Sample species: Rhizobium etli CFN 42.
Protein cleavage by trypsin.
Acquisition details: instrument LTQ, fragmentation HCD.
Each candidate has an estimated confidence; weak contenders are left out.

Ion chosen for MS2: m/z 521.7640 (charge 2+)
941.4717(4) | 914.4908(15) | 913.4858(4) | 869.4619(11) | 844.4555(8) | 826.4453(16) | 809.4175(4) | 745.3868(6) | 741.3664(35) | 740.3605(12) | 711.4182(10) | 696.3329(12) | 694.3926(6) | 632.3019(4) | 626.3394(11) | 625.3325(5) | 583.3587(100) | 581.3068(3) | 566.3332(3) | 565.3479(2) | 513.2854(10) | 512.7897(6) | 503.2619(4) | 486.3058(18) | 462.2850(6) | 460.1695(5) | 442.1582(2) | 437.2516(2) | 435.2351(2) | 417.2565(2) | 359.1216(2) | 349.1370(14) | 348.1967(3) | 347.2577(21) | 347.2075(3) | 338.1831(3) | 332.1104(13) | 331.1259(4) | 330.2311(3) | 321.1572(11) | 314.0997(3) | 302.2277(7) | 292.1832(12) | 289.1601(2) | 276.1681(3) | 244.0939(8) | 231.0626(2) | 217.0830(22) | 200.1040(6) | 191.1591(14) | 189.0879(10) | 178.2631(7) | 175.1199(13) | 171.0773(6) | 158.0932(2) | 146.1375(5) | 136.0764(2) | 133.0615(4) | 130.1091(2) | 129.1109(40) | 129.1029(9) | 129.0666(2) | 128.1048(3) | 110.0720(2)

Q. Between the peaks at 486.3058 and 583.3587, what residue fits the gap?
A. Subtraction gives 97.0529, which matches the residue mass of proline (P) (97.0528).

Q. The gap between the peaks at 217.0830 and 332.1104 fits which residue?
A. The residue matching the gap of 115.0274 is aspartate (D), residue mass 115.0269.

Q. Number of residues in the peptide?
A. 9 residues long.

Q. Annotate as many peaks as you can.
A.
  158.0932 y1-NH3
  175.1199 y1
  189.0879 a2
  217.0830 b2
  231.0626 internal-DD
  244.0939 internal-DQ
  276.1681 y2
  292.1832 y5^2
  314.0997 b3-H2O
  332.1104 b3
  347.2075 y6-H2O^2
  359.1216 internal-DDQ
  442.1582 b4-H2O
  460.1695 b4
  486.3058 y4
  565.3479 y5-H2O
  566.3332 y5-NH3
  583.3587 y5
  694.3926 y6-NH3
  711.4182 y6
  809.4175 y7-NH3
  826.4453 y7
  941.4717 y8

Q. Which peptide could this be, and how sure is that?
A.
- TDDQPPLTR (99%)

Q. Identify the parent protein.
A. Probable lactoylglutathione lyase protein (RHE_CH02623, Q2K6Z1), residues 53 to 61.

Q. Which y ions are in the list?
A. y1, y2, y4, y5, y6, y7 and y8.